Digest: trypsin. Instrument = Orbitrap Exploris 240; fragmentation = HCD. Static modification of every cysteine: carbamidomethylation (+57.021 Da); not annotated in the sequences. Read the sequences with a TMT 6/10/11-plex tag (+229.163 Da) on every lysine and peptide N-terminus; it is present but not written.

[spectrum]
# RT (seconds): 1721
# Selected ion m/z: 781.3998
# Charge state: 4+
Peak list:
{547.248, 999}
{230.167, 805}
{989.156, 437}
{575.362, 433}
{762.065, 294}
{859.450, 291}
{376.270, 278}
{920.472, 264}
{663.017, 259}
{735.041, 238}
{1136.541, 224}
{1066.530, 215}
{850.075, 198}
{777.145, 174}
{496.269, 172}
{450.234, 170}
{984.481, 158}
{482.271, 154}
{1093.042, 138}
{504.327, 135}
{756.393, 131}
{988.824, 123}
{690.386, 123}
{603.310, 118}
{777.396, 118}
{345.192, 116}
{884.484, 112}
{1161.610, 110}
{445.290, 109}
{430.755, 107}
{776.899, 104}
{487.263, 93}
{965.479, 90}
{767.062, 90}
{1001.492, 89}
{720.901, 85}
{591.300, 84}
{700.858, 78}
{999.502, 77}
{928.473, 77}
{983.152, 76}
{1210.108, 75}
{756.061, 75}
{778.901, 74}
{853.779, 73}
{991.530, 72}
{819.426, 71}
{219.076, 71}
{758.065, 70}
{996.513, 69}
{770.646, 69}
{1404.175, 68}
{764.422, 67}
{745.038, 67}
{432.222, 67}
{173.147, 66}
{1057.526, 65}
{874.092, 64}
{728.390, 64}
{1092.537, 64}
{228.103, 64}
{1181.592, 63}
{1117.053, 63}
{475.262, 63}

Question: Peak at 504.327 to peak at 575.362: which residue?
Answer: It works out to 71.035, which fits alanine (A) (residue mass 71.037).

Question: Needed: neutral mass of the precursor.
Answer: Mass (neutral) 3121.570 Da, computed as (m/z − 1.00728) × 4.

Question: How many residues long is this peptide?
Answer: Residue count: 20.

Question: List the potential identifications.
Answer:
* DSN[Deamidated]SKPPSNKQDTDTEDAQK	0.98

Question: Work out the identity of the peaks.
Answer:
- cleaved tag, 230.167
- b1, 345.192
- y1, 376.270
- b2, 432.222
- int SK, 445.290
- b5-H2O++, 487.263
- b5++, 496.269
- y2, 504.327
- b3, 547.248
- y3, 575.362
- b12+++, 663.017
- y4, 690.386
- b14+++, 735.041
- precursor-H2O++++, 776.899
- precursor-NH3++++, 777.145
- precursor-NH3++++ isotope, 777.396
- y5, 819.426
- b17+++, 850.075
- y17+++, 859.450
- y6, 920.472
- b5, 991.530
- y15-H2O++, 1057.526
- y15++, 1066.530
- y8, 1136.541

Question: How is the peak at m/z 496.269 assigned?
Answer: The ion b5++ gives the peak at m/z 496.269; it corresponds to the first 5 residues (DSNSK), charge 2+.